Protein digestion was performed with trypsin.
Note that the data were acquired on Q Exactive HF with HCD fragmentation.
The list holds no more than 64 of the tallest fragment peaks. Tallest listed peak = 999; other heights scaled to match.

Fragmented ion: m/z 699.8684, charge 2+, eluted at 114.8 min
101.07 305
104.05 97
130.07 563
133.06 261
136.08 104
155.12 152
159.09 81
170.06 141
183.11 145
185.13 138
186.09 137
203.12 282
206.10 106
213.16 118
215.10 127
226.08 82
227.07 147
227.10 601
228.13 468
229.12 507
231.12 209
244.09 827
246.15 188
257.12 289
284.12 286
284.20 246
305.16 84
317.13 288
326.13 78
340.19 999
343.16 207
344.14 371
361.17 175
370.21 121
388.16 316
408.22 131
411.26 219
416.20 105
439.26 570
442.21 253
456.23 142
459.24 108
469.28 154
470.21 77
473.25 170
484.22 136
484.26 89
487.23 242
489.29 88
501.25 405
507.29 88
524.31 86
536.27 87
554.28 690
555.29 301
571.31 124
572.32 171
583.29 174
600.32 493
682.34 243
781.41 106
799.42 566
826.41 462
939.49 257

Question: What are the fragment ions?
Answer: {"246.15": "y2 +QV", "361.17": "y3 +D", "799.42": "y7", "231.12": "b2 +VM", "416.20": "b4 +GQ", "487.23": "b5 +A", "600.32": "b6 +L", "826.41": "b8 +PE", "939.49": "b9 +L", "228.13": "y2-H2O", "229.12": "y2-NH3", "343.16": "y3-H2O", "344.14": "y3-NH3", "781.41": "y7-H2O", "470.21": "b5-NH3", "583.29": "b6-NH3", "203.12": "a2", "459.24": "a5", "572.32": "a6", "257.12": "int. GQA", "317.13": "int. MGQ", "340.19": "int. LPE", "370.21": "int. GQAL", "388.16": "int. MGQA", "439.26": "int. PELV", "554.28": "int. PELVD", "682.34": "int. PELVDQ", "101.07": "Imm-Q", "104.05": "Imm-M"}

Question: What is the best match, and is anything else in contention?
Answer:
1) VMGQALPELVDQV 99%

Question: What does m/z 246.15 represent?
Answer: You are looking at y2 at m/z 246.15, which corresponds to the last 2 residues (QV), charge 1+.

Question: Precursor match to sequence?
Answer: m/z calculated: 699.8685. Resulting error: -0.1 ppm.

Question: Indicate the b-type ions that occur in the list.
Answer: b2, b4, b5, b6, b8 and b9.